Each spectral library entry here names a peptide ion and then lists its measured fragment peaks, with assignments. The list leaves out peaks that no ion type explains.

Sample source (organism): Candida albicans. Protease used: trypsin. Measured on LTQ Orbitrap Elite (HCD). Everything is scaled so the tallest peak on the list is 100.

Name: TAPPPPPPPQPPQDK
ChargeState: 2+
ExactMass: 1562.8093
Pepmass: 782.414
masses: [101.072, 129.103, 130.087, 145.098, 147.114, 167.119, 173.094, 195.114, 226.120, 244.130, 262.141, 270.147, 292.166, 323.172, 367.199, 389.221, 405.213, 420.227, 438.200, 453.739, 486.272, 487.254, 502.267, 517.281, 550.794, 566.298, 584.307, 599.320, 614.334, 647.847, 696.374, 906.474, 1003.525, 1100.579, 1197.636, 1294.678]
heights: [11, 16, 6, 4, 13, 19, 5, 50, 5, 5, 11, 6, 5, 8, 4, 3, 5, 9, 8, 22, 4, 9, 53, 7, 79, 4, 44, 100, 18, 65, 55, 26, 49, 43, 34, 8]
ion: ["immonium Q", "y1-H2O", "y1-NH3", "a2", "y1", "int. PP-CO", "b2", "int. PP", "int. PQ", "y2-H2O", "y2", "b3", "int. PPP", "int. PPQ", "b4", "int. PPPP", "y7 2+", "int. PPPQ", "int. PPQD", "y8 2+", "int. PPPPP", "y4", "y9 2+", "int. PPPPQ", "y10 2+", "y5-H2O", "y5", "y11 2+", "int. PPPPPQ", "y12 2+", "y13 2+", "y8", "y9", "y10", "y11", "y12"]
Chance of being right: 0.99